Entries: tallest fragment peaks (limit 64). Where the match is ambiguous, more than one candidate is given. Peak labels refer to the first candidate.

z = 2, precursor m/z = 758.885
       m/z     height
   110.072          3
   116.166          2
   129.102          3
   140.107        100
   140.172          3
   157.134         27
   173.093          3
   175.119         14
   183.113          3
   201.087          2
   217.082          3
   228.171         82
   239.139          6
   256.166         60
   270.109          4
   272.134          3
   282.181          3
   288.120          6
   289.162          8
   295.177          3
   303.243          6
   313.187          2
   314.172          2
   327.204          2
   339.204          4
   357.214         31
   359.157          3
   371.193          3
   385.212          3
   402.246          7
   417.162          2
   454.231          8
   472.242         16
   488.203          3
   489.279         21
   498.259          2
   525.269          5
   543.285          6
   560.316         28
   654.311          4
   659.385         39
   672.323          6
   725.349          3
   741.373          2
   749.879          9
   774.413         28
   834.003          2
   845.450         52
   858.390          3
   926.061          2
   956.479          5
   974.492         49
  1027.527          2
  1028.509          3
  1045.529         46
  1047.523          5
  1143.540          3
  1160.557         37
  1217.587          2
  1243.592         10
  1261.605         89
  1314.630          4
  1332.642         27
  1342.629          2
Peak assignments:
y(1) +R 175.119
y(2) +N 289.162
y(3) +L 402.246
y(4) +S 489.279
y(5) +A 560.316
y(6) +V 659.385
y(7) +D 774.413
y(8) +A 845.450
y(9) +E 974.492
y(10) +A 1045.529
y(11) +D 1160.557
y(12) +T 1261.605
y(13) +A 1332.642
b(2) +K(+56.03)A 256.166
b(3) +T 357.214
b(4) +D 472.242
b(6) +AE 672.323
b(8) +AD 858.390
y(2)-NH3 272.134
y(9)-H2O 956.479
y(10)-H2O 1027.527
y(11)-NH3 1143.540
y(12)-H2O 1243.592
y(13)-H2O 1314.630
b(2)-NH3 239.139
b(3)-H2O 339.204
b(4)-H2O 454.231
b(5)-H2O 525.269
b(6)-H2O 654.311
b(7)-H2O 725.349
a(1) 157.134
a(2) 228.171
prec-H2O++ 749.879
internal-AT 173.093
internal-AE 201.087
internal-TD 217.082
internal-ATD-H2O 270.109
internal-ATD 288.120
internal-ATDA 359.157
internal-TDAE 417.162
Rank 1: K(+56.03)ATDAEADVASLNR
Posterior probability: 90%
Modified residues: propionylation on K1
Molecular formula: C62H105N19O25
Calculated mass: 1515.7529 Da
Intensity explained: 82%
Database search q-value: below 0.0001
Residues the ladder does not order: none

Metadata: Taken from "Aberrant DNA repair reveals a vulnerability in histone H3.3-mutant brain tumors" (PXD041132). The sample under study is from Homo sapiens. Sample conditions: strain: U2OS; material: cells (histone gel bands from total extract). Enzymatic digestion was performed using trypsin. Instrument used: Q Exactive HF. Fragmentation used: HCD.